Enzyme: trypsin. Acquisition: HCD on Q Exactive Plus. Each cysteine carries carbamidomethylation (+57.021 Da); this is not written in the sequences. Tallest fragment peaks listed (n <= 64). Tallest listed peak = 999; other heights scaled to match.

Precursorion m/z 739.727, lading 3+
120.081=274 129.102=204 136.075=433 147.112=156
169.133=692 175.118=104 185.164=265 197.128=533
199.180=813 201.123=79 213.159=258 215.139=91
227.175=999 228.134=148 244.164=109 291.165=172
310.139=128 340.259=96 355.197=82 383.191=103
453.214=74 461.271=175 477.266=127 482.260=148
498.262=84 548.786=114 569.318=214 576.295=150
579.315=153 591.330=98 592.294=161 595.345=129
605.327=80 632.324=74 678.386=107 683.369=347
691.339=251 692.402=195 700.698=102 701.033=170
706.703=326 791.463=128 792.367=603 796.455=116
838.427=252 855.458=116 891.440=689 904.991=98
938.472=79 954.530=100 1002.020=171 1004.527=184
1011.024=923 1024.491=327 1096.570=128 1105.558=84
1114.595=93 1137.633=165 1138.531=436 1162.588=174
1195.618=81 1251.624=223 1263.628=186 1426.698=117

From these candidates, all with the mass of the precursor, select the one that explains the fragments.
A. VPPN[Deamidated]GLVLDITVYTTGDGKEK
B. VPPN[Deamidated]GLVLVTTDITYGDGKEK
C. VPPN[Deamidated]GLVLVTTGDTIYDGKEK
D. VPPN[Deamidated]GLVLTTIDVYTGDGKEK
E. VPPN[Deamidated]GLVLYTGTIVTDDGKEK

The peptide is VPPN[Deamidated]GLVLYTGTIVTDDGKEK (E). Ion matches (b and y): 10 for A, 10 for B, 10 for C, 10 for D and 19 for E.

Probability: 98%
Fragment assignments:
  147.112 y(1)
  461.271 y(4)
  576.295 y(5)
  691.339 y(6)
  792.367 y(7)
  891.440 y(8)
  1004.527 y(9)
  1105.558 y(10)
  1162.588 y(11)
  1263.628 y(12)
  632.324 y(12)²⁺
  1426.698 y(13)
  904.991 y(17)²⁺
  1011.024 y(19)²⁺
  706.703 y(20)³⁺
  197.128 b(2)
  579.315 b(6)
  678.386 b(7)
  791.463 b(8)
  954.530 b(9)
  129.102 y(1)-H2O
  1002.020 y(19)-H2O²⁺
  1195.618 b(12)-H2O
  169.133 a(2)
  185.164 int(LV-CO)
  201.123 int(VT)
  213.159 int(LV)
  215.139 int(TI)
  310.139 int(PPN[Deamidated])
  383.191 int(PN[Deamidated]GL)
  482.260 int(PN[Deamidated]GLV)
  595.345 int(PN[Deamidated]GLVL)
  136.075 Y immonium